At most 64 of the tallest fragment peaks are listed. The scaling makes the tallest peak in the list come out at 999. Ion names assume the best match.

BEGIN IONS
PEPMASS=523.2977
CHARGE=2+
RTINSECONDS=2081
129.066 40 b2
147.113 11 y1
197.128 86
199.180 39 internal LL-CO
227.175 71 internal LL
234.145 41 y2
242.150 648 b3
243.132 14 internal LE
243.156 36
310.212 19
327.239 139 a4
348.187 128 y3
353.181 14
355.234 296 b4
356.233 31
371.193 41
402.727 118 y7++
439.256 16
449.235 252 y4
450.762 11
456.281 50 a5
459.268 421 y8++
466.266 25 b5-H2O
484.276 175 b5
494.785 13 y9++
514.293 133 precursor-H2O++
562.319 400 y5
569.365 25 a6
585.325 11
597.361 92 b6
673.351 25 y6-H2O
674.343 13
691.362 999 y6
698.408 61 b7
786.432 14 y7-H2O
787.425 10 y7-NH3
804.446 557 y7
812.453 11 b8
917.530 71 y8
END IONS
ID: GALLEITNSK (0.99)
Elemental formula: C45H80N12O16
Monoisotopic mass: 1044.5815 Da
Error: -0.6 ppm
Intensity explained: 95%
Residues the ladder does not order: none

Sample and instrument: Sample conditions: run type: standard. These are HCD spectra. Origin: chemical peptide synthesis.